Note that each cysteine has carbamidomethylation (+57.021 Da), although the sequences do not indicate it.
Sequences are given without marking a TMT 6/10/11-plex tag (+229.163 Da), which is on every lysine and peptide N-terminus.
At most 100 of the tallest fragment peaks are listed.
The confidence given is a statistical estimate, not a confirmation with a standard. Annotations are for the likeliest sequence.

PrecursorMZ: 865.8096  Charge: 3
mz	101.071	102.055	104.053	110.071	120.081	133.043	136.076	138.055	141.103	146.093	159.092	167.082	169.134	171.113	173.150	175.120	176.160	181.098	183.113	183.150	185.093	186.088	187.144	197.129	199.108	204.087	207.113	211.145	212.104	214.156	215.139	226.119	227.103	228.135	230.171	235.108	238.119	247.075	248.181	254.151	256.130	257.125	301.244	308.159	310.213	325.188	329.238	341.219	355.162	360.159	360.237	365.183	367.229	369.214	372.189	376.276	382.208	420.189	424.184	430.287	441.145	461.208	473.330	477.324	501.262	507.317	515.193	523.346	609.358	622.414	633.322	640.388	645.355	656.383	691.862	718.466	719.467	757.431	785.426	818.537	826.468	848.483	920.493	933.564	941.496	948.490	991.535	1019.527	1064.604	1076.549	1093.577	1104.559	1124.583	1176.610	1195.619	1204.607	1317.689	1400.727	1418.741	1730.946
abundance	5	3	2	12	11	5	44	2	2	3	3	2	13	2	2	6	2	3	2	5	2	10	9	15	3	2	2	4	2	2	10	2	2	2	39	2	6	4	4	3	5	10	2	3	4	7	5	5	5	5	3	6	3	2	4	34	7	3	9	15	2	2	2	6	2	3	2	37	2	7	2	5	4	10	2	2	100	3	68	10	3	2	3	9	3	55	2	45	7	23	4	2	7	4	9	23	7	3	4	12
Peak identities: [(376.276, "y1 +K"), (523.346, "y2 +F"), (622.414, "y3 +V"), (719.467, "y4 +P"), (360.237, "y4²⁺"), (818.537, "y5 +V"), (933.564, "y6 +D"), (1064.604, "y7 +M"), (329.238, "b1 +V"), (430.287, "b2 +T"), (656.383, "b4 +PE"), (785.426, "b5 +E"), (948.490, "b6 +Y"), (1019.527, "b7 +A"), (1076.549, "b8 +G"), (1204.607, "b9 +Q"), (1317.689, "b10 +I"), (1418.741, "b11 +T"), (1400.727, "b11-H2O"), (301.244, "a1"), (757.431, "a5"), (920.493, "a6"), (991.535, "a7"), (1176.610, "a9"), (169.134, "internal VP-CO"), (171.113, "internal TP-CO"), (181.098, "internal TP-H2O"), (186.088, "internal GQ"), (187.144, "internal IT-CO"), (197.129, "internal VP"), (199.108, "internal TP"), (207.113, "internal YA-CO"), (215.139, "internal IT"), (227.103, "internal PE"), (235.108, "internal YA"), (247.075, "internal MD"), (257.125, "internal AGQ"), (360.159, "internal LMD"), (420.189, "internal YAGQ"), (461.208, "internal TLMD"), (101.071, "Imm-Q"), (102.055, "Imm-E"), (104.053, "Imm-M"), (120.081, "Imm-F"), (136.076, "Imm-Y"), (230.171, "whole tag")]
Proposed sequence: VTPEEYAGQITLMDVPVFK
Est. probability: 99%
Modified residues: only the fixed ones
Elemental formula: C114[13C]8H193N23[15N]2O34S
Precursor mass error: -0.1 ppm
Share of listed intensity explained: 77%
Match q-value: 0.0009
From protein: Ras-specific guanine nucleotide-releasing factor RalGPS2 (RALGPS2, Q86X27)
Measured neutral mass: 2594.407 Da

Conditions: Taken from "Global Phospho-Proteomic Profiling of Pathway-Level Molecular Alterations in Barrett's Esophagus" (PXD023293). Source species: Homo sapiens. Sample conditions: material: esophageal biopsy; multiplexed: Barrett's esophagus, paired adjacent normal and non-Barrett's control biopsies. The digesting enzyme was trypsin. Instrument | Q Exactive HF-X. Fragments with a clear isotope pattern were recalculated as singly charged ions.